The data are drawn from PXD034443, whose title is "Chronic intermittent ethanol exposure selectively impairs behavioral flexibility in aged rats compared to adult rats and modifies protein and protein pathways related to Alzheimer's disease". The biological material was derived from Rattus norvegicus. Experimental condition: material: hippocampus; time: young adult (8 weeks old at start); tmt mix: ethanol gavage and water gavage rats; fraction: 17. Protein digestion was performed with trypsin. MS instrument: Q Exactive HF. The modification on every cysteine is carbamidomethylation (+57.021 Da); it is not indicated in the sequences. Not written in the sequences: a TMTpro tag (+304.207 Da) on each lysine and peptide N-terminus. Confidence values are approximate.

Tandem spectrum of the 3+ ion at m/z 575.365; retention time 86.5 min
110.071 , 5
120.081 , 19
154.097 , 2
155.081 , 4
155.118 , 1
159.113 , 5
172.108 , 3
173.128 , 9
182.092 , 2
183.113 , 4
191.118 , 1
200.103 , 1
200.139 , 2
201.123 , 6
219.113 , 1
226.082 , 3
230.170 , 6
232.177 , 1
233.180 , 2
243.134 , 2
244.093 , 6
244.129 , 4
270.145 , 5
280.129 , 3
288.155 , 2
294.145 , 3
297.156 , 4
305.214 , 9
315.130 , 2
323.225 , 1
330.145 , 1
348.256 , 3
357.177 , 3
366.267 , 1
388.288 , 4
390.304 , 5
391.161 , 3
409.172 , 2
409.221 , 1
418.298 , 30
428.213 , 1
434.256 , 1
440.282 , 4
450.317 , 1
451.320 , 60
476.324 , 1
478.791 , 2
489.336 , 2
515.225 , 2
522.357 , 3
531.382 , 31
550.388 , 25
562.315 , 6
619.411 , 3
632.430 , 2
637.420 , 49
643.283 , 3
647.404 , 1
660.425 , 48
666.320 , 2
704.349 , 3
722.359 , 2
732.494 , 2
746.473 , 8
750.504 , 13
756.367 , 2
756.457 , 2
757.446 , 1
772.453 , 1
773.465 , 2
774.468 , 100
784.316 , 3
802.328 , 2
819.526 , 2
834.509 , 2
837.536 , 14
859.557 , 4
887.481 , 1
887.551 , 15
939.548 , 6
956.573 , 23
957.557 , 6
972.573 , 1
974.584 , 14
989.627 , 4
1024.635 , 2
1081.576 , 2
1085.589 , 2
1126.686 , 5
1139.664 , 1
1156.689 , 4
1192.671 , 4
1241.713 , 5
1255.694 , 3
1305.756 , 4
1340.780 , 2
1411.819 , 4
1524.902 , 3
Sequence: ILENISLSVK
Confidence: high
Mods: only the fixed ones | Explained intensity: 74% | Bonds covered: 9 of 9 | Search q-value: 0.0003 | Taxon: Rattus norvegicus | Order taken from the database: none
Ion assignments: 451.320 is y1; 550.388 is y2; 637.420 is y3; 750.504 is y4; 837.536 is y5; 418.298 is b1; 531.382 is b2; 660.425 is b3; 774.468 is b4; 887.551 is b5; 974.584 is b6; 619.411 is y3-H2O; 732.494 is y4-H2O; 819.526 is y5-H2O; 756.457 is b4-H2O; 757.446 is b4-NH3; 956.573 is b6-H2O; 957.557 is b6-NH3; 1156.689 is b8-H2O; 390.304 is a1; 632.430 is a3; 746.473 is a4; 859.557 is a5; 173.128 is internal-IS-CO; 183.113 is internal-IS-H2O; 201.123 is internal-IS; 226.082 is internal-EN-H2O; 243.134 is internal-LE; 244.093 is internal-EN; 270.145 is internal-SLS-H2O; 288.155 is internal-SLS; 357.177 is internal-LEN; 305.214 is whole tag